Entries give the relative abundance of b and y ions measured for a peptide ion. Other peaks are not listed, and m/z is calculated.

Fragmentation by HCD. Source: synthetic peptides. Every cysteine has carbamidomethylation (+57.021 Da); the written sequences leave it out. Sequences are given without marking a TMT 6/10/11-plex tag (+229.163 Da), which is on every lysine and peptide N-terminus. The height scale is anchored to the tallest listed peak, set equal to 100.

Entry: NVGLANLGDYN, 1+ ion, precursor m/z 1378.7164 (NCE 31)
344.213 53 b1
443.282 52 b2
500.303 66 b3
581.257 3 y5
613.387 100 b4
684.424 73 b5
798.467 99 b6
911.551 46 b7
968.573 14 b8
1083.600 54 b9
1246.663 8 b10

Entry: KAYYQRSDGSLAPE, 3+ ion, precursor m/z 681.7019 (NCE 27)
148.060 1 y1
245.113 100 y2
316.150 7 y3
411.268 2 b3^2+
735.909 20 b8^2+
807.936 4 b10^2+
864.478 21 b11^2+
899.996 92 b12^2+

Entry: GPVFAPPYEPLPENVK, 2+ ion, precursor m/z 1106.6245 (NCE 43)
287.192 50 b1
376.276 45 y1
384.244 16 b2
475.344 16 y2
483.313 82 b3
589.387 20 y3
630.381 100 b4
659.366 2 y9^2+
701.418 44 b5
718.430 4 y4
756.419 2 y11^2+
798.471 5 b6
815.482 51 y5
928.567 3 y6
1025.619 14 y7
1058.587 1 b8
1154.662 1 y8
1187.630 3 b9
1414.778 2 y10
1511.831 3 y11

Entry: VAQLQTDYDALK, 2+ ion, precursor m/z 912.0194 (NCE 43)
329.239 100 b1
376.276 72 y1
400.276 80 b2
489.360 20 y2
528.334 88 b3
560.397 49 y3
641.418 23 b4
675.424 8 y4
769.477 13 b5
838.487 12 y5
870.525 3 b6
953.514 4 y6
985.552 10 b7
1054.562 4 y7
1148.615 1 b8
1182.620 1 y8
1263.642 6 b9
1295.704 1 y9
1334.679 1 b10